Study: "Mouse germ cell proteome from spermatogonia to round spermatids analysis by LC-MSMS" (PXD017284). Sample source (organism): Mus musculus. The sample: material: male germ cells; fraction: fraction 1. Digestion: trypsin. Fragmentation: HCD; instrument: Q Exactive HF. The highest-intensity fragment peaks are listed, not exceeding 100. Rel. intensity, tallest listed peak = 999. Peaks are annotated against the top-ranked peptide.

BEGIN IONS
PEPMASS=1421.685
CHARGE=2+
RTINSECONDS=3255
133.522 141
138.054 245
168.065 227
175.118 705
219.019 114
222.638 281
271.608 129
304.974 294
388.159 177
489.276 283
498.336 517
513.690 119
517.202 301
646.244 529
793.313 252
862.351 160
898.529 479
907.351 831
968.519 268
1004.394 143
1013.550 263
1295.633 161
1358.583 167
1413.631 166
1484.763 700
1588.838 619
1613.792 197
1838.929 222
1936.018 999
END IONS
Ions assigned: y1 at 175.118; y4 at 498.336; y8 at 898.529; y9 at 1013.550; y13 at 1484.763; y14 at 1613.792; y16 at 1838.929; y17 at 1936.018; y17^2 at 968.519; b3 at 388.159; b4 at 517.202; b5 at 646.244; b6 at 793.313; b7 at 907.351; b8 at 1004.394; b11 at 1358.583
Best match: SYHEEFNPPKEPMKDDITGEPLIR 99%
Mods: none
Monoisotopic mass: 2841.3643 Da
Bond coverage: 12 of 23
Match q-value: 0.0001
Protein: Adenylate kinase 2, mitochondrial (Ak2, Q9WTP6)
Species: Mus musculus
Precursor neutral mass: 2841.355 Da
Order not shown by the fragments: S1-H3, P9-K10, P12-D15, I17-E20, P21-I23